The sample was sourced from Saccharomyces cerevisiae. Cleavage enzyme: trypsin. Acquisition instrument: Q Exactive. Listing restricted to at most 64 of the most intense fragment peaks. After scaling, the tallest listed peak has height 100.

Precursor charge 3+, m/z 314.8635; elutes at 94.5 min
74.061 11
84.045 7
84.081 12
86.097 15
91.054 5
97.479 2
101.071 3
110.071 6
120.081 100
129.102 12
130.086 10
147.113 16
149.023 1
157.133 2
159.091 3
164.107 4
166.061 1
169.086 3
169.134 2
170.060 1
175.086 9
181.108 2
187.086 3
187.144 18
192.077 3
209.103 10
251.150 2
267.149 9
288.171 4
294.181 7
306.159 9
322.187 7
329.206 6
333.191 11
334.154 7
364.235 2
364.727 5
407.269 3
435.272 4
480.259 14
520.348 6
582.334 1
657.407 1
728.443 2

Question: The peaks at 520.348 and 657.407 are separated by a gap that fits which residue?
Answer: Observed difference: 137.059. Matching residue: histidine (H). Residue mass: 137.059.

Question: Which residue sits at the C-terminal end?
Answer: K, lysine.

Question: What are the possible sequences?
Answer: TIAHLLFK - almost certain

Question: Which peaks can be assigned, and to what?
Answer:
y1	147.113
y1^2	74.061
y2	294.181
y4	520.348
y5	657.407
y5^2	329.206
y6	728.443
y6^2	364.727
y1-H2O	129.102
y1-NH3	130.086
a2	187.144
int AH-CO	181.108
int AH	209.103
int HL	251.150
int IAH	322.187
int HLL	364.235
int IAHL	435.272
immonium K-NH3	84.081
immonium L/I	86.097
immonium H	110.071
immonium F	120.081

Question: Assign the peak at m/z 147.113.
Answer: m/z 147.113 is due to y1, that is, the last residue (K), charge 1+.

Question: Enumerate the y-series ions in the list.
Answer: y1, y2, y4, y5 and y6.

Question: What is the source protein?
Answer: Leucine--tRNA ligase, cytoplasmic (CDC60, P26637), residues 621 to 628.